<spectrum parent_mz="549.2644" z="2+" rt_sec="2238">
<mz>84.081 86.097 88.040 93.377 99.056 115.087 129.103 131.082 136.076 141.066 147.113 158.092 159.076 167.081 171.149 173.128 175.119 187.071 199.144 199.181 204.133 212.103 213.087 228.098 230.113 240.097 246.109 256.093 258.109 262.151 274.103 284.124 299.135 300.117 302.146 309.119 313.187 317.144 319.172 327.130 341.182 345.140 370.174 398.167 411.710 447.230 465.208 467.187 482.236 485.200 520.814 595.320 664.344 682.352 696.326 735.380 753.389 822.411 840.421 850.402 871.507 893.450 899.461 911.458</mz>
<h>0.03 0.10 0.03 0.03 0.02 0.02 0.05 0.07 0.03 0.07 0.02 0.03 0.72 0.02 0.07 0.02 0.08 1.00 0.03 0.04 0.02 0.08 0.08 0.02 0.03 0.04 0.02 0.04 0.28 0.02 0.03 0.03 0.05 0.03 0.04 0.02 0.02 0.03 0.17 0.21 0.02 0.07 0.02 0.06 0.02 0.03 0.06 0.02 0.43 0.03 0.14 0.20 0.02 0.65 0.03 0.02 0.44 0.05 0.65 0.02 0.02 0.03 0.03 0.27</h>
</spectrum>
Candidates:
- DAASASIYGSR (0.99)
Mods: none | Monoisotopic mass: 1096.5149 Da | Precursor error: -0.6 ppm | Explained intensity: 83% | Cleavages seen: 9 of 10 | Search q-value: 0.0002 | Organism: Segatella baroniae | Precursor neutral mass: 1096.514 Da
Fragment assignments:
- 187.071: b2
- 159.076: a2
- 840.421: y8
- 682.352: y6
- 753.389: y7
- 482.236: y4
- 258.109: b3
- 911.458: y9
- 327.130: b4-H2O
- 595.320: y5
- 319.172: y3
- 86.097: L/I immonium
- 175.119: y1
- 345.140: b4
- 465.208: y4-NH3
- 398.167: b5-H2O
- 822.411: y8-H2O
- 302.146: y3-NH3
- 240.097: b3-H2O
- 88.040: a1
- 893.450: y9-H2O
- 230.113: a3
- 485.200: b6-H2O
- 158.092: y1-NH3
- 136.076: Y immonium
- 317.144: a4
- 447.230: y9-H2O++
- 262.151: y2
- 664.344: y6-H2O
- 735.380: y7-H2O
- 228.098: int. SAS-H2O
- 246.109: int. SAS
- 411.710: y8-H2O++

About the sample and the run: Organism of origin: Segatella baroniae B14. Sample details: strain: B14; material: cells; medium: M2-B. Enzyme used for proteolysis: trypsin. Note that the data were acquired on Q Exactive HF with HCD fragmentation.